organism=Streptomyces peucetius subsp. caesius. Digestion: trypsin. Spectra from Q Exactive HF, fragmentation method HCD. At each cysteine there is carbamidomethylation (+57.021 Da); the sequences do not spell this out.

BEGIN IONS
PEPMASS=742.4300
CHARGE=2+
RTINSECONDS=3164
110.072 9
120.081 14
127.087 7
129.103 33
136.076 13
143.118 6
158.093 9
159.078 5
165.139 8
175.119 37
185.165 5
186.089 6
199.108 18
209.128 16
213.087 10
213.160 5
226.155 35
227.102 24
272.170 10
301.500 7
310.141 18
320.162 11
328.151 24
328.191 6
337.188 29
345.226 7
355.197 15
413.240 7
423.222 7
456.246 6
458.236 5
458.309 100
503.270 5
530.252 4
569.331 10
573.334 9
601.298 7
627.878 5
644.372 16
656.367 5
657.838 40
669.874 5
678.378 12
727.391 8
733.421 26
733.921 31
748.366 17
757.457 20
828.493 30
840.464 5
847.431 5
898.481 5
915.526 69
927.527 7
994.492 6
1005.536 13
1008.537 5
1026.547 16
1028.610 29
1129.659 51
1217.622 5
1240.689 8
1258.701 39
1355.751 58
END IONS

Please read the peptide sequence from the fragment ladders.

The 2+ precursor at m/z 742.4300 corresponds to a neutral mass of 1482.845 Da.

y series read C-terminus first; origin at water plus a proton (19.018):
y1 175.119: +156.101 = R
y3 345.226: +170.107 = a gap (could be A + V, or G + L/I, in either order)
y4 458.309: +113.083 = L/I
y5 573.334: +115.025 = D
y6 644.372: +71.038 = A
y7 757.457: +113.085 = L/I
y8 828.493: +71.036 = A
y9 915.526: +87.033 = S
y10 1028.610: +113.084 = L/I
y11 1129.659: +101.049 = T
y12 1258.701: +129.042 = E
y13 1355.751: +97.050 = P
MH+ - last y ion: 128.10 = K

From a start of one proton (1.007), the b ions read from the N-terminal end:
b2 226.155: +225.148 = a gap (could be K + P, in either order)
b3 355.197: +129.042 = E
b4 456.246: +101.049 = T
b5 569.331: +113.085 = L/I
b6 656.367: +87.036 = S
b7 727.391: +71.024 = A
b 1026.547: +299.156 = a gap (could be L/I + W, in either order)

So far the sequence reads KPETLSALADL[170.107]R, with masses in place of the unread parts. L is written for L/I.

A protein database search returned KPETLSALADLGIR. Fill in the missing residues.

GI accounts for the 170.107 gap (calc. 170.106).
Whole peptide: calculated 1482.841 Da, measured 1482.845.

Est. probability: 99%
Assignments:
158.093 y1-NH3
159.078 int. SA
175.119 y1
199.108 int. PE-CO
209.128 b2-NH3
226.155 b2
227.102 int. PE
310.141 int. PET-H2O
328.151 int. PET
337.188 b3-H2O
345.226 y3
355.197 b3
413.240 int. LADL
456.246 b4
458.309 y4
569.331 b5
573.334 y5
644.372 y6
656.367 b6
669.874 y13-NH3^2
678.378 y13^2
727.391 b7
733.421 precursor-H2O^2
733.921 precursor-NH3^2
757.457 y7
828.493 y8
915.526 y9
1008.537 b10-H2O
1026.547 b10
1028.610 y10
1129.659 y11
1240.689 y12-H2O
1258.701 y12
1355.751 y13